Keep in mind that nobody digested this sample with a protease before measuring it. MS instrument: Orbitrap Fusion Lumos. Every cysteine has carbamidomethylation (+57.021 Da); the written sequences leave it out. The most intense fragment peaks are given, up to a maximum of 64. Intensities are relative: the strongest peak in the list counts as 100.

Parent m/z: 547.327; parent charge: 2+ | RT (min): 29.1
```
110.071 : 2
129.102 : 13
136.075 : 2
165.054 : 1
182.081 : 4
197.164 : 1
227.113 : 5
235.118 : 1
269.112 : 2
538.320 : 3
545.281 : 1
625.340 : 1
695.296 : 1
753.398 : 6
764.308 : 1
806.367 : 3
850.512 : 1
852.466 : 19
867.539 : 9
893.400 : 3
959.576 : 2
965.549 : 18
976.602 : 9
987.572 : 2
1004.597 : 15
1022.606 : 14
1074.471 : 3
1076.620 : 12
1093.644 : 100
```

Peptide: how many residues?
Its length is 9 residues.

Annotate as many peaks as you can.
y2 +HA 227.113
y5 +RLE 625.340
y6 +Q 753.398
y7 +V 852.466
y8 +L 965.549
b7 867.539
b8 +H 1004.597
b7-NH3 850.512
b8-NH3 987.572
a8 976.602
precursor-H2O^2 538.320
precursor 1093.644
imm(H) 110.071

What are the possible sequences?
* KLVQRLEHA: very high

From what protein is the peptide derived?
Talin-1 (TLN1, Q9Y490, Homo sapiens), residues 912 to 920.